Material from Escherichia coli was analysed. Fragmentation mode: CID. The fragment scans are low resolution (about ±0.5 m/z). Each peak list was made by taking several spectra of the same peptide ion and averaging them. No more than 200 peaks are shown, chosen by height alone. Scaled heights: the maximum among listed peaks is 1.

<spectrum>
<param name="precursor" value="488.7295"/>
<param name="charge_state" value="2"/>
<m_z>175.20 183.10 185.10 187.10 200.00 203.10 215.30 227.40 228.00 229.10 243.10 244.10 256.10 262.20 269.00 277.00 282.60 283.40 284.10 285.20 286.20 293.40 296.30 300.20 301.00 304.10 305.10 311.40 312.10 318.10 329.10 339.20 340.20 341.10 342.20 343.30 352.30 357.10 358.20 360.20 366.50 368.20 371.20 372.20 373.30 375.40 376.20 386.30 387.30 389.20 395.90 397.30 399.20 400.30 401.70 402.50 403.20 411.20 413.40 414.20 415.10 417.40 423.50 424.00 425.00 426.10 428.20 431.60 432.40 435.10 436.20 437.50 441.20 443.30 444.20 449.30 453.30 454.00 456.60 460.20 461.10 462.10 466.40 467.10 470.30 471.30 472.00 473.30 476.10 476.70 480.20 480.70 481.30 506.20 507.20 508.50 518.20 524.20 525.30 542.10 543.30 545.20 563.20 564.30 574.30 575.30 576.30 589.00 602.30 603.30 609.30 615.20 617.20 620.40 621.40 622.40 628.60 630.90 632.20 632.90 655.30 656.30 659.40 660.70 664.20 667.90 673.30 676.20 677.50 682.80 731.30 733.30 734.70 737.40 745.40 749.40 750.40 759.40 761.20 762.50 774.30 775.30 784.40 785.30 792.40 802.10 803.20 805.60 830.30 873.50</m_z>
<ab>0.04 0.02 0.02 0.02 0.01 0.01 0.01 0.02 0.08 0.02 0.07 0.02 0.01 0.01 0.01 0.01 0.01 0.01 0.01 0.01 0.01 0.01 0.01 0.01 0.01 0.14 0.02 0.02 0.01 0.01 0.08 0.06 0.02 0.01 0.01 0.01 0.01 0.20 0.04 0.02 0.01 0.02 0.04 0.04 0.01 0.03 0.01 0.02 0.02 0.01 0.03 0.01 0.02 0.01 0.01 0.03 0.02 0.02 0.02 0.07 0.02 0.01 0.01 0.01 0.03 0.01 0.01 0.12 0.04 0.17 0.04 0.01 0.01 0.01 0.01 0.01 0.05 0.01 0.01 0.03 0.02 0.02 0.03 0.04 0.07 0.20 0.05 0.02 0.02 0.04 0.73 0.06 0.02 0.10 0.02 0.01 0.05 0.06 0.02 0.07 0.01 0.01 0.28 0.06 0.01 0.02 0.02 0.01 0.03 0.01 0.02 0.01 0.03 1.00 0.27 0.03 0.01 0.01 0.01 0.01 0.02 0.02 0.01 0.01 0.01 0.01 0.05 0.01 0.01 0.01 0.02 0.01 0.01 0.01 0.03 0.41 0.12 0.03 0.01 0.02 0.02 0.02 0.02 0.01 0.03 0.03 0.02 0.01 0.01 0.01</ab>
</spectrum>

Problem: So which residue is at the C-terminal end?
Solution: The residue is arginine (R).

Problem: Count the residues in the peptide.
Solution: 10 amino acid residues.

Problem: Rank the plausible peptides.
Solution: GGLEGGAMER, 99%

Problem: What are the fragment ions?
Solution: 175.20 [y1]; 228.00 [b3]; 304.10 [y2]; 329.10 [a4]; 339.20 [b4-H2O]; 357.10 [b4]; 358.20 [b4 isotope]; 414.20 [b5]; 415.10 [b5 isotope]; 431.60 [y8 2+]; 435.10 [y3]; 436.20 [y3 isotope]; 471.30 [b6]; 506.20 [y4]; 507.20 [y4 isotope]; 524.20 [b7-H2O]; 525.30 [b7-H2O isotope]; 542.10 [b7]; 563.20 [y5]; 564.30 [y5 isotope]; 602.30 [y6-H2O]; 603.30 [y6-H2O isotope]; 620.40 [y6]; 621.40 [y6 isotope]; 655.30 [b8-H2O]; 673.30 [b8]; 731.30 [y7-H2O]; 749.40 [y7]; 750.40 [y7 isotope]

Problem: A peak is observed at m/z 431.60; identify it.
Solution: The ion y8 2+ gives the peak at m/z 431.60; it corresponds to the last 8 residues (LEGGAMER), charge 2+.

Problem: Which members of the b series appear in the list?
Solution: b3, b4, b5, b6, b7 and b8.

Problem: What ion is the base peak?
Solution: The peak at m/z 620.40 comes from y6, that is, the last 6 residues (GGAMER), charge 1+.

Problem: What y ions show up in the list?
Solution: y1, y2, y3, y4, y5, y6, y7 and y8.